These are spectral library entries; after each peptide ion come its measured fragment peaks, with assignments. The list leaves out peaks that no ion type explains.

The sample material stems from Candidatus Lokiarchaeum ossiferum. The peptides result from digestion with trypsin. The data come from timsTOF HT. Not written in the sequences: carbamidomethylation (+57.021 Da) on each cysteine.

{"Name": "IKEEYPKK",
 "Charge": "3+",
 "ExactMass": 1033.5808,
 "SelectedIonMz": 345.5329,
 "MZ": [222.126, 258.180, 372.261, 388.206, 535.327, 646.351, 664.365, 775.398, 793.410],
 "y": [161, 146, 925, 122, 335, 229, 491, 614, 1000],
 "annotation": ["y5^3+", "y2-NH3", "y3", "y6-H2O^2+", "y4", "y5-H2O", "y5", "y6-H2O", "y6"]}
Match probability: 95%

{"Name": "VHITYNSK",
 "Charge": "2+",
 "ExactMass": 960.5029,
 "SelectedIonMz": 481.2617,
 "MZ": [237.131, 331.161, 348.186, 399.206, 423.213, 431.723, 472.255, 494.226, 511.251, 594.286, 596.318, 612.292, 707.371, 725.384, 728.368],
 "y": [221, 116, 150, 61, 67, 348, 51, 101, 203, 52, 144, 180, 97, 1000, 88],
 "annotation": ["b2", "y3-NH3", "y3", "b7-H2O^2+", "y7-NH3^2+", "y7^2+", "precursor-H2O^2+", "y4-NH3", "y4", "y5-H2O", "b5-H2O", "y5", "y6-H2O", "y6", "b6"]}
Match probability: 99%